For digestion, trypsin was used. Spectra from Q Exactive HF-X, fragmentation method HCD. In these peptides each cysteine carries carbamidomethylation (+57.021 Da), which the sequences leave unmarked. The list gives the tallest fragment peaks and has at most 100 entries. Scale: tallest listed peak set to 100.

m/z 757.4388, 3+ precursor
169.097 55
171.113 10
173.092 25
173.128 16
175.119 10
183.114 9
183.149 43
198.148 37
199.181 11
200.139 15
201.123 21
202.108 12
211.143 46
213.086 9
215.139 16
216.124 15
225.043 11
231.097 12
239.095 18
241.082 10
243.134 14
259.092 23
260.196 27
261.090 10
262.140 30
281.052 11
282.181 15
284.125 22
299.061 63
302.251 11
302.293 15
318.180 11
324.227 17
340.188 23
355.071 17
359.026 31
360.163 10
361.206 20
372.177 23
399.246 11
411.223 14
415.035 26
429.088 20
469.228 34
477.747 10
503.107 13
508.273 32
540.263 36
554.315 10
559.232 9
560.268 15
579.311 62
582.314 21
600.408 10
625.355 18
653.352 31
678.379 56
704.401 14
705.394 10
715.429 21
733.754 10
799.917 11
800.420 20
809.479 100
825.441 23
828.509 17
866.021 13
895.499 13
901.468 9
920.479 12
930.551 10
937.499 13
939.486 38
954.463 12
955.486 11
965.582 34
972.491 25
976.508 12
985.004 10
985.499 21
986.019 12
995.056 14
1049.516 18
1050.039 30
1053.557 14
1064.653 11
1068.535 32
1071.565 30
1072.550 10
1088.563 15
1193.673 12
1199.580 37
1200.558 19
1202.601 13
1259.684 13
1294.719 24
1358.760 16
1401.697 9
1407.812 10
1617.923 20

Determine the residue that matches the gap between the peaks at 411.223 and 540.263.
The peaks are 129.040 apart, matching glutamate (E) with residue mass 129.043.

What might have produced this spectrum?
APIEEIPLITEVHIDGLAVLK
Chance of being right: 0.99

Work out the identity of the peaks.
169.097 -> b2; 260.196 -> y2; 282.181 -> b3; 324.227 -> internal IPL; 340.188 -> internal PIE; 372.177 -> internal IEE; 411.223 -> b4; 469.228 -> internal PIEE; 540.263 -> b5; 554.315 -> internal PLITE; 582.314 -> internal PIEEI; 600.408 -> y6; 625.355 -> a6; 653.352 -> b6; 704.401 -> y13 2+; 715.429 -> y7; 733.754 -> y20 3+; 809.479 -> y15 2+; 828.509 -> y8; 866.021 -> y16 2+; 930.551 -> y17 2+; 965.582 -> y9; 995.056 -> y18 2+; 1064.653 -> y10; 1193.673 -> y11; 1294.719 -> y12; 1407.812 -> y13